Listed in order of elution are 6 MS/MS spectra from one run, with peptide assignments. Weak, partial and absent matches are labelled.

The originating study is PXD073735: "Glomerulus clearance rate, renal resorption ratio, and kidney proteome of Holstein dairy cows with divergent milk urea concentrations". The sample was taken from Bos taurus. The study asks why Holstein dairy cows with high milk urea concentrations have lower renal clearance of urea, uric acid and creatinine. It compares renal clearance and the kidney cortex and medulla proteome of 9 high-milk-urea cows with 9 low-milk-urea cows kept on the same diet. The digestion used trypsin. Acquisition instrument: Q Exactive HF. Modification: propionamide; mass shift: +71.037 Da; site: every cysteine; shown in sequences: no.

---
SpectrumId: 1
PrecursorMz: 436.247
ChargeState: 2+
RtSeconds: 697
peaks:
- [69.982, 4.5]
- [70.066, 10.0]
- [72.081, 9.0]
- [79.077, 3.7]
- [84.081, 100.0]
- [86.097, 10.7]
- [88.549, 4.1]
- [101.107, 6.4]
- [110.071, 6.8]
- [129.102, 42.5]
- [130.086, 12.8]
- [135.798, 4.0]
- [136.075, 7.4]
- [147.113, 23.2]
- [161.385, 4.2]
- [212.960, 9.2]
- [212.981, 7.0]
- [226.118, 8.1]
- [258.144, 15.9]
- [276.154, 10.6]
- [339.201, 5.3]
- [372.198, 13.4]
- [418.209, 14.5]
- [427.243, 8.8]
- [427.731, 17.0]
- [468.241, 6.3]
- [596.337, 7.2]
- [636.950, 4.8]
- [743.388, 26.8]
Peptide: PQIEKEK
How sure: 0.85
Fragment annotation: 70.066 (immonium P), 84.081 (immonium K-17), 86.097 (immonium L/I), 101.107 (immonium K), 129.102 (y1-18), 130.086 (y1-17), 147.113 (y1), 226.118 (b2), 258.144 (y2-18), 276.154 (y2), 339.201 (b3), 427.243 (p-18^2), 427.731 (p-17^2), 468.241 (b4), 596.337 (b5)

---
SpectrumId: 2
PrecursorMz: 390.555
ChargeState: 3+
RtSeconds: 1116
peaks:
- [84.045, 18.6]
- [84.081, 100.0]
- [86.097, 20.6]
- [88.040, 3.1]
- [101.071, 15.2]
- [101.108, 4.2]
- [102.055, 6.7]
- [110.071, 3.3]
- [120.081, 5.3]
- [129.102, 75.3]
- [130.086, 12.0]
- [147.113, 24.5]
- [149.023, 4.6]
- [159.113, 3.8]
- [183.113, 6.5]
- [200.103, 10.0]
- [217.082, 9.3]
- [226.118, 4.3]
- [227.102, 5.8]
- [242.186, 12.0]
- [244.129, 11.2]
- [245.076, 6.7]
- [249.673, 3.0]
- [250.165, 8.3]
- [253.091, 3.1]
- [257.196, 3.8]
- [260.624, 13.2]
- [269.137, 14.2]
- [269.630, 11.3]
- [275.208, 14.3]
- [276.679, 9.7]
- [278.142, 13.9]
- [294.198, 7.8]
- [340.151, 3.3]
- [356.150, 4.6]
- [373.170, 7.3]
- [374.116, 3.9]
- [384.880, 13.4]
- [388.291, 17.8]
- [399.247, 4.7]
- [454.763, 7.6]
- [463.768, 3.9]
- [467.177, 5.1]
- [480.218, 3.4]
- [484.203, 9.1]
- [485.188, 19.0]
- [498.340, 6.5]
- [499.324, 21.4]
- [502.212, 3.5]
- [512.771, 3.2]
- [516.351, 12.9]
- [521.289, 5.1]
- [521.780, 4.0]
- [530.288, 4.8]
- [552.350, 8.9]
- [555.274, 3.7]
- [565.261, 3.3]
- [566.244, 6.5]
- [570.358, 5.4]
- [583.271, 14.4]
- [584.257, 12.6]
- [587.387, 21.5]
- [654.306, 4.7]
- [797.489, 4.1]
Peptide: unidentified

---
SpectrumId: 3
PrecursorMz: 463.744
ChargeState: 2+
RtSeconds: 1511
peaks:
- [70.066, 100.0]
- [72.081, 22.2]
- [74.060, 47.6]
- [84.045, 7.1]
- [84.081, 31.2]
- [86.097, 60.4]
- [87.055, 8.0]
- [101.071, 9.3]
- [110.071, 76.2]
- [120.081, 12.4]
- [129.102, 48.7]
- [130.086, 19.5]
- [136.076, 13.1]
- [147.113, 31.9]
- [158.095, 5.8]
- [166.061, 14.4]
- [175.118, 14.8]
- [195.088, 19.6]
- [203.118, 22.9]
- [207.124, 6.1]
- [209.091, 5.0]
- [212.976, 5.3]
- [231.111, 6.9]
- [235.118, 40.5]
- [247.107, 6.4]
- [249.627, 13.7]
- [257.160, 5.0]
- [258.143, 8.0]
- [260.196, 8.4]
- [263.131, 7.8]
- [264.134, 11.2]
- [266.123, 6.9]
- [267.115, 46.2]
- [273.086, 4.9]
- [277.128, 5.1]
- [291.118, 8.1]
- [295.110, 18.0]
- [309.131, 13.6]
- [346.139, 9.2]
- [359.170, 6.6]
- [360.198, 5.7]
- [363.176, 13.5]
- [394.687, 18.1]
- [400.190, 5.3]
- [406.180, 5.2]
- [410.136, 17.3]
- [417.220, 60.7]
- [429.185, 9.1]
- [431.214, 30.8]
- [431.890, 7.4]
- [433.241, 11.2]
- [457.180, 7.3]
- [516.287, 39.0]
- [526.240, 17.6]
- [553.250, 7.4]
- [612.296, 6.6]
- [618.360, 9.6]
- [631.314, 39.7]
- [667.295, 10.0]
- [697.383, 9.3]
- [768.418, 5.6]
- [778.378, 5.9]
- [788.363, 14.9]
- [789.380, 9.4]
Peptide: HGNPFNLK
How sure: 0.80
Fragment annotation: 70.066 (immonium P), 84.081 (immonium K-17), 86.097 (immonium L/I), 87.055 (immonium N), 110.071 (immonium H), 120.081 (immonium F), 129.102 (y1-18), 130.086 (y1-17), 147.113 (y1), 195.088 (b2), 260.196 (y2), 277.128 (b5^2), 291.118 (b3-18), 309.131 (b3), 359.170 (int(NPF)), 406.180 (b4), 553.250 (b5), 618.360 (y5), 667.295 (b6)

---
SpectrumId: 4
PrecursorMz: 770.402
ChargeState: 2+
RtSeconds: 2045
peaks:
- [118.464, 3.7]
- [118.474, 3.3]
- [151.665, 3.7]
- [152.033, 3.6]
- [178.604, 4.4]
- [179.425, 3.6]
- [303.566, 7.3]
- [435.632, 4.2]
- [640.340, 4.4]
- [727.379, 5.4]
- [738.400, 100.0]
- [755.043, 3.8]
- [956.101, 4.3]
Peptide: no peptide assigned

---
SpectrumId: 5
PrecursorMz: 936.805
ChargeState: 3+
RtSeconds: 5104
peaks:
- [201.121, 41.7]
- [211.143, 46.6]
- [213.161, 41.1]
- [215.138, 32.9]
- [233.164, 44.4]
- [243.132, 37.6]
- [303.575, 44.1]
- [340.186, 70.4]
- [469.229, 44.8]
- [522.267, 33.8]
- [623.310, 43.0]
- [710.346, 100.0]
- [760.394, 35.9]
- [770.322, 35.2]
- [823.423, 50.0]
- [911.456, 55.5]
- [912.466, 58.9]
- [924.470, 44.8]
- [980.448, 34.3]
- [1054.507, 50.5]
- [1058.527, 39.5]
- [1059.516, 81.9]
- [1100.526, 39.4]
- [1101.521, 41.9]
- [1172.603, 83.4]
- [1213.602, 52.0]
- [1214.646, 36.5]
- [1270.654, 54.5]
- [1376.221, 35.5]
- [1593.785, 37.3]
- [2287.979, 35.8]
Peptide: FIAEDPQDLALPLEEAETLSTEAFR isolated at M+3
How sure: 0.90
Fragment annotation: 233.164 (a2), 340.186 (int(PLE)), 469.229 (int(PLEE)), 522.267 (y4), 623.310 (y5), 710.346 (y6), 823.423 (y7), 924.470 (y8), 1058.527 (y19-17^2), 1100.526 (b10), 1101.521 (b10+i), 1213.602 (b11)

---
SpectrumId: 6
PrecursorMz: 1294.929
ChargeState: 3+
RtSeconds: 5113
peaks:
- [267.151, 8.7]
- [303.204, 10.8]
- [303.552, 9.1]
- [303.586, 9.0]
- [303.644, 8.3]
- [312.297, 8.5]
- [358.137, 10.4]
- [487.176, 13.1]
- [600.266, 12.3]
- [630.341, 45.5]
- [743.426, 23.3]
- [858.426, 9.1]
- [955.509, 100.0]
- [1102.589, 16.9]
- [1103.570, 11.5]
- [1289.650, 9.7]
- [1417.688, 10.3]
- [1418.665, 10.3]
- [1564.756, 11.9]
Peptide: DNQELSEQGTSFSQTCLTQFFEDAFPDLPTEGVK isolated at M+3
How sure: 0.85
Fragment annotation: 267.151 (y5^2), 303.204 (y3), 358.137 (b3), 487.176 (b4), 600.266 (b5), 630.341 (y6), 743.426 (y7), 955.509 (y9), 1102.589 (y10), 1417.688 (y13), 1564.756 (y14)